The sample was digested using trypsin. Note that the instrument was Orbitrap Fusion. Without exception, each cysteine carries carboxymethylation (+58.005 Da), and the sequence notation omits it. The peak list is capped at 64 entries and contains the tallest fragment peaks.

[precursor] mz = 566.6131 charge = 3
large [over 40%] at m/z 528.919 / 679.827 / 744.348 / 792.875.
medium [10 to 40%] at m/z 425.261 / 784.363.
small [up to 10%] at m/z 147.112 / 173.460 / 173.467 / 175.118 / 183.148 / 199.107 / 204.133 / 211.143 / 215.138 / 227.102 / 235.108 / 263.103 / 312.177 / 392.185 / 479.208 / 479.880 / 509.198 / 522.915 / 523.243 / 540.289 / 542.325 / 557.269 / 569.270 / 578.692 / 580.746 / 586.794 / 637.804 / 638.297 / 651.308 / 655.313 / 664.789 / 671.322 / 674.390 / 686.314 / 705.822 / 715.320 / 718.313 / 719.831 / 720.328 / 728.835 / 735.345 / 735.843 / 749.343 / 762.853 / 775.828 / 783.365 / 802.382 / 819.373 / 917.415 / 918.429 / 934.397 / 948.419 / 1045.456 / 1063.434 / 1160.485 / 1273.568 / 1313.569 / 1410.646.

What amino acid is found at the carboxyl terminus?
R, that is, arginine.

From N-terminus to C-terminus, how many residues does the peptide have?
It has 14 residues.

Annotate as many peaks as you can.
y1 (175.118); y2 (312.177); y3 (425.261); y4 (540.289); y5 (655.313); y6 (802.382); y7 (917.415); y9²⁺ (586.794); y10²⁺ (651.308); y11²⁺ (679.827); y12²⁺ (744.348); y13²⁺ (792.875); y13³⁺ (528.919); b2 (211.143); b11 (1273.568); y5-NH3 (638.297); y6-H2O (784.363); y12-H2O²⁺ (735.345); y12-NH3²⁺ (735.843); a2 (183.148); PE-CO internal (199.107); PE internal (227.102); DF-CO internal (235.108); DF internal (263.103); PEGER internal (569.270)

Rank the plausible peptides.
IPEGERVDFDDIHR
Reliability: 99%